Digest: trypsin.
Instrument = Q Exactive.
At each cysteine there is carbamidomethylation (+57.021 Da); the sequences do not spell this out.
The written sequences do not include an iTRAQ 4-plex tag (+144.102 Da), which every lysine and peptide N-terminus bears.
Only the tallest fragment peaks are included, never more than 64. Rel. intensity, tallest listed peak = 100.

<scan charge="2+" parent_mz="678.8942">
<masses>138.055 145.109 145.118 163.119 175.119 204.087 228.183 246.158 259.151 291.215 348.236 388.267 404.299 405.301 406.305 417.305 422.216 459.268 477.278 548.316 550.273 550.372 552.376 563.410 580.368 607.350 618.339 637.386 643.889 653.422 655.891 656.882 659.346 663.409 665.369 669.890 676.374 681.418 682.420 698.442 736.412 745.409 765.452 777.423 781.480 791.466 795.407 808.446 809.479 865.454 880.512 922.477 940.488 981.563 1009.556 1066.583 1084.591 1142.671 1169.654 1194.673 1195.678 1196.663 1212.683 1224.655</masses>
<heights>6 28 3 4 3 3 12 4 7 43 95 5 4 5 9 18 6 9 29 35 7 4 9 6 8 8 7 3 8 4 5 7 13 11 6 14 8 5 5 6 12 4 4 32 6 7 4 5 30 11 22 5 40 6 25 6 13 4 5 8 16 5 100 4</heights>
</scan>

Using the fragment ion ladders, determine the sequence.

The precursor ion (m/z 678.8942, charge 2+) has a neutral mass of 1355.774 Da.

Here is the y series, read from the C-terminus and starting from water plus a proton (19.018):
y1 291.215: +272.197 = K(+144.10)
y2 348.236: +57.021 = G
y3 477.278: +129.042 = E
y4 548.316: +71.038 = A
y5 676.374: +128.058 = Q
y6 777.423: +101.049 = T
y7 940.488: +163.065 = Y
Beyond the last y ion, up to the whole peptide (MH+): 416.29 = K(+144.10) with the terminal +144.10

b ladder, read from the N-terminal end, beginning with a proton (1.007):
b1 417.305: +416.298 = K(+144.10) with the terminal +144.10
b2 580.368: +163.063 = Y
b3 681.418: +101.050 = T
b4 809.479: +128.061 = Q
b5 880.512: +71.033 = A
b6 1009.556: +129.044 = E
b7 1066.583: +57.027 = G
How far from the last b ion to MH+ minus water? 272.19 = K(+144.10)

This spectrum was matched to KYTQAEGK, which has a computed mass of 1355.777 Da.

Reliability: near certain, 99%
Ions assigned: y2 348.236; y1 291.215; y7 940.488; y4 548.316; y6 777.423; b4 809.479; y3 477.278; cleaved tag 145.109; b6 1009.556; b5 880.512; b1 417.305; parent-H2O(2+) 669.890; y5-NH3 659.346; b3-H2O 663.409; y3-H2O 459.268; a2 552.376; b2 580.368; y5 676.374; b4-H2O 791.466; b7 1066.583; a4 781.480; a6 981.563; y7-H2O 922.477; b3 681.418; a3 653.422